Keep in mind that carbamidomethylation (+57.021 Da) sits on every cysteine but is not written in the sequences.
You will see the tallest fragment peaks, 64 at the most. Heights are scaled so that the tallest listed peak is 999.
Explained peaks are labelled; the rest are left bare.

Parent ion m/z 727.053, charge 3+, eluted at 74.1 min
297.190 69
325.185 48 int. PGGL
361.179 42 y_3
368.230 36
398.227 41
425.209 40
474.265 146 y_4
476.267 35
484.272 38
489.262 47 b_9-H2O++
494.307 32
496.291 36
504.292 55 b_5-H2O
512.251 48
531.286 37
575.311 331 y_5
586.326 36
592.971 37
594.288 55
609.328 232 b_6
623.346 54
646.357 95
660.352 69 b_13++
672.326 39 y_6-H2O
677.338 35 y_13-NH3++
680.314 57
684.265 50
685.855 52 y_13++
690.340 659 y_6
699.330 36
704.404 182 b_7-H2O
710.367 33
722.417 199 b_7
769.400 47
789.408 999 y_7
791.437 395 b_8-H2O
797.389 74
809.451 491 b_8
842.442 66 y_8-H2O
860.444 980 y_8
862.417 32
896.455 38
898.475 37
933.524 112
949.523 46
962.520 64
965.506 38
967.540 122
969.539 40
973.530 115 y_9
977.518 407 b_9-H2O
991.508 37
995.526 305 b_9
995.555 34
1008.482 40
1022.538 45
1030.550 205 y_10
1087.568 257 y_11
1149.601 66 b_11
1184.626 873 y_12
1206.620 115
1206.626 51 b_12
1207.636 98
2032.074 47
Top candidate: VVVSHSLSWPGGLAVDTLGER
How sure: very strong
Elemental formula: C97H155N27O30; Share of listed intensity explained: 79%; Backbone bonds with an ion: 13 of 20; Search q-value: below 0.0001; Precursor neutral mass: 2178.137 Da; Residues the ladder does not order: V1-S6, G19-R21

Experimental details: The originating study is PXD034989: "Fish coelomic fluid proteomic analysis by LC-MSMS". Proteolysis was carried out with trypsin. Source instrument: timsTOF Pro.